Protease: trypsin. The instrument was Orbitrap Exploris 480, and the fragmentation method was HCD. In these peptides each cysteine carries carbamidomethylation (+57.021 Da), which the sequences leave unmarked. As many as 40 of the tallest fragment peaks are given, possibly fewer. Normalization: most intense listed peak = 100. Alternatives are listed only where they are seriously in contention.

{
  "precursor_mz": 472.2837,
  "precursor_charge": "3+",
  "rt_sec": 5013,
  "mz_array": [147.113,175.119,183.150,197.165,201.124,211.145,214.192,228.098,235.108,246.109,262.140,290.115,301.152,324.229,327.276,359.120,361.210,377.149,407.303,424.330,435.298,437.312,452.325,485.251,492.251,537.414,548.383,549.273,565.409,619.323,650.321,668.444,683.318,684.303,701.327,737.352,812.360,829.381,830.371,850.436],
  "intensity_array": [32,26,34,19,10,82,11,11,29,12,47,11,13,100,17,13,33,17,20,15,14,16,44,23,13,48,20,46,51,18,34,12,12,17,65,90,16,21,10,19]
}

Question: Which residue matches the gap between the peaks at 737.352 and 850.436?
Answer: For a gap of 113.084, the match is leucine or isoleucine (L/I), with residue mass 113.084.

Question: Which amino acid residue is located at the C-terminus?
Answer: K (lysine).

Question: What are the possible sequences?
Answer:
- KIPLIISTGMVDK: 99%

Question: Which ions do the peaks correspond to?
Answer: [(147.113, "y1"), (214.192, "a2"), (228.098, "int(STG-H2O)"), (246.109, "int(STG)"), (262.140, "y2"), (324.229, "int(IPL)"), (361.210, "y3"), (377.149, "int(STGM)"), (424.330, "a4"), (435.298, "b4-NH3"), (437.312, "int(IPLI)"), (452.325, "b4"), (492.251, "y4"), (537.414, "a5"), (548.383, "b5-NH3"), (549.273, "y5"), (565.409, "b5"), (650.321, "y6"), (737.352, "y7"), (850.436, "y8")]

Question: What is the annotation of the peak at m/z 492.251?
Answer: At m/z 492.251 the ion is y4, which denotes the last 4 residues (MVDK), charge 1+.

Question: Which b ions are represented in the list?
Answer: b4 and b5.